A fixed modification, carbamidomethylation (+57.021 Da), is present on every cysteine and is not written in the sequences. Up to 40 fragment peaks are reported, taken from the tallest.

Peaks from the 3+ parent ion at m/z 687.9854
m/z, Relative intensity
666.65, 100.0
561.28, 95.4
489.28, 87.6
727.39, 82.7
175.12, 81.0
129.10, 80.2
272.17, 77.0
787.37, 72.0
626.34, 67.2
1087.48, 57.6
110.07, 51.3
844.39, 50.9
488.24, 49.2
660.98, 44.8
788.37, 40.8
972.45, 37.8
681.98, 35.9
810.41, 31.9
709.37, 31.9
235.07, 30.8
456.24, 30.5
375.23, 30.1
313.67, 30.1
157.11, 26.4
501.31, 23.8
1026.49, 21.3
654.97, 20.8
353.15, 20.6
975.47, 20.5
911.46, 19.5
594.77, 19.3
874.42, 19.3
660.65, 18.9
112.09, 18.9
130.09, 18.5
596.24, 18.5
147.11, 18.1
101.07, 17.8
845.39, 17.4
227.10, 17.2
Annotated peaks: {"y1": 175.12, "y3": 375.23, "y4": 489.28, "y5": 626.34, "y5(2+)": 313.67, "y6": 727.39, "y7": 874.42, "y8": 975.47, "y8(2+)": 488.24, "b5": 561.28, "b7": 787.37, "b8": 844.39, "b9": 972.45, "b10": 1087.48, "b11(2+)": 594.77, "y1-H2O": 157.11, "y6-H2O": 709.37, "y9-CH4SO": 1026.49, "b4-H2O": 456.24, "prec-CH4SO(3+)": 666.65, "prec-H2O(3+)": 681.98, "internal-PE": 227.10, "immonium Q": 101.07, "immonium H": 110.07, "immonium R-NH3": 112.09}
Best hit: RPYGSPEGQDTM[+15.9949]THNSLR [99%]
Molecular formula: C84H132N28O31S | Mass error: +0.5 ppm | Share of listed intensity explained: 71% | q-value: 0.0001 | From protein: Polypeptide N-acetylgalactosaminyltransferase 11 (GALNT11, Q8NCW6) | Position in protein: 384-401 | Observed mass: 2060.934 Da | Order not fixed by the main ion series: R1-S5, P6-E7, S16-L17

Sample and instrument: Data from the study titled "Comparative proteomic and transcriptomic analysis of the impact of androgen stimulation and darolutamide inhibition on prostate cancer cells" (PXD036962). The sample was obtained from Homo sapiens. Recorded for this sample: strain: VCaP; material: prostate cancer cell line. Enzyme: trypsin. Run on Q Exactive Plus, fragmented with HCD.